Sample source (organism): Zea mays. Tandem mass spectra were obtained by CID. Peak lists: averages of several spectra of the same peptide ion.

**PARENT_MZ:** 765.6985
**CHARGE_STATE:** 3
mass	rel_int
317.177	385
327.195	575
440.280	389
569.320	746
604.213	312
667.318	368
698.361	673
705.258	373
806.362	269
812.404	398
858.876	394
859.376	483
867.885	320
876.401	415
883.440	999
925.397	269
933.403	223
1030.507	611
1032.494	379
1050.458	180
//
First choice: VINLEEGGAFTNSSAEDMLNAL, 0.90
PTMs: none
Monoisotopic mass: 2294.0736 Da
Matched intensity: 67%
Fragment ions:
y3: 317.177
b3: 327.195
b4: 440.280
b5: 569.320
b6: 698.361
b8: 812.404
y8-NH3: 859.376
y8: 876.401
b9: 883.440
b10: 1030.507
y10: 1050.458